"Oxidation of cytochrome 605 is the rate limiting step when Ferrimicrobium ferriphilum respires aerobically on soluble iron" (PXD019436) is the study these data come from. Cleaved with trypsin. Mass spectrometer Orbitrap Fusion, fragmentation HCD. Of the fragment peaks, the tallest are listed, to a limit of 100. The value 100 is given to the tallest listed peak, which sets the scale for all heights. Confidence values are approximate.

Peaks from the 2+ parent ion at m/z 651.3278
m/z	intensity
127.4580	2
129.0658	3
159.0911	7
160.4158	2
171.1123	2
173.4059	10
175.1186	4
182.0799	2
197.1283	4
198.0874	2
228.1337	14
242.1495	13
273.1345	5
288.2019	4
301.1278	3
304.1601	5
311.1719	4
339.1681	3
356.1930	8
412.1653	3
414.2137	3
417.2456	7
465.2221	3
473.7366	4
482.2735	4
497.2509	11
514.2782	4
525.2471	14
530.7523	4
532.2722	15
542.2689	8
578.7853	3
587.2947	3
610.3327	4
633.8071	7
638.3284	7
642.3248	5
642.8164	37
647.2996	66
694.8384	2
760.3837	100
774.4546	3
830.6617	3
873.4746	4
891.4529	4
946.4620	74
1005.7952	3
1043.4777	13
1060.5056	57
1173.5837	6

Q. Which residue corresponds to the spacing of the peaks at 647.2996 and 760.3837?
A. A residue mass of 113.0841, that of leucine or isoleucine (L/I), matches the observed gap of 113.0841.

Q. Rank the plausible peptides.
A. GALNWLDDIER
Confidence: 0.99

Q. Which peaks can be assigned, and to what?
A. 129.0658 b2, 159.0911 imm W, 175.1186 y1, 228.1337 int LN, 242.1495 b3, 273.1345 int NW-CO, 301.1278 int NW, 304.1601 y2, 339.1681 b4-NH3, 356.1930 b4, 414.2137 int LNW, 417.2456 y3, 465.2221 y7-NH3 2+, 473.7366 y7 2+, 514.2782 a5, 525.2471 b5-NH3, 530.7523 y8 2+, 532.2722 y4, 542.2689 b5, 578.7853 y9-NH3 2+, 587.2947 y9 2+, 638.3284 b6-NH3, 642.3248 parent-H2O 2+, 642.8164 parent-NH3 2+, 647.2996 y5, 760.3837 y6, 946.4620 y7, 1043.4777 y8-NH3, 1060.5056 y8, 1173.5837 y9